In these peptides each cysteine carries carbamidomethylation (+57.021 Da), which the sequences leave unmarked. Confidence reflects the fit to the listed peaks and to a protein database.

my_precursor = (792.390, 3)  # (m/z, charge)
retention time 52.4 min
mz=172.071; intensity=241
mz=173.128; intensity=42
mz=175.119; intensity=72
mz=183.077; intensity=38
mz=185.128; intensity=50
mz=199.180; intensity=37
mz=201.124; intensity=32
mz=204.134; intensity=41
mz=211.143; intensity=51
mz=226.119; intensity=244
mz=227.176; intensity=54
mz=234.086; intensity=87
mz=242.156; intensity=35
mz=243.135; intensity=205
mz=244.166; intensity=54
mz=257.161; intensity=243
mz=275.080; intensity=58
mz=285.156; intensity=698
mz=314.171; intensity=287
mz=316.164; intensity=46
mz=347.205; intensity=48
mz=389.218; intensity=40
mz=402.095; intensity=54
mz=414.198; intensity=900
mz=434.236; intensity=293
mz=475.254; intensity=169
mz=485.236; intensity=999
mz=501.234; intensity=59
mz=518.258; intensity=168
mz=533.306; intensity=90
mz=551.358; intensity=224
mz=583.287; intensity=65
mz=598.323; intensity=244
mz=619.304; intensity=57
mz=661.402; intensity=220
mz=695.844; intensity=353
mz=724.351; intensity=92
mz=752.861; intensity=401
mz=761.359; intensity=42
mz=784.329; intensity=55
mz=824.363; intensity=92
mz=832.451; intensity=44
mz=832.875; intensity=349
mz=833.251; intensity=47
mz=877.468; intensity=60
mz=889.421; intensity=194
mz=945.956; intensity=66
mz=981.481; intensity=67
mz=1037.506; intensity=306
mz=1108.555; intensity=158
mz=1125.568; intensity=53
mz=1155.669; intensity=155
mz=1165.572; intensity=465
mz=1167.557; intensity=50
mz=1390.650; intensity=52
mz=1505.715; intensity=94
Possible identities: {"(+43.01)-GALEALLCGGPQGACSEKVSATR": "99%"}
Modified residues: carbamylation on the N-terminus
Formula: C96H163N31O35S2
Calculated mass: 2374.1369 Da
Bond coverage: 18 of 22
Source protein: Marginal zone B- and B1-cell-specific protein (MZB1, Q8WU39)
Protein positions: 164-186
Protein's organism: Homo sapiens
Precursor neutral mass: 2374.148 Da
Assignments:
175.12 → y1
347.21 → y3
434.24 → y4
533.31 → y5
661.40 → y6
877.47 → y8
1037.51 → y9
1108.56 → y10
1165.57 → y11
583.29 → y11²⁺
695.84 → y13²⁺
724.35 → y14²⁺
752.86 → y15²⁺
832.88 → y16²⁺
889.42 → y17²⁺
945.96 → y18²⁺
981.48 → y19²⁺
172.07 → b2
285.16 → b3
414.20 → b4
485.24 → b5
598.32 → b6
824.36 → y16-NH3²⁺
257.16 → a3
185.13 → internal AL
199.18 → internal LL-CO
226.12 → internal PQ
227.18 → internal LL
243.14 → internal LE
275.08 → internal CGG
314.17 → internal ALE

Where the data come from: Taxonomy: Homo sapiens. Recorded for this sample: material: lung tissue; clinical group: lung squamous cell carcinoma tumor; method: label-free LC-MS/MS, Q Exactive, basic reversed-phase fractionation; fraction: bRPLC fraction 06. Enzymatic digestion was performed using trypsin. Fragmented using HCD.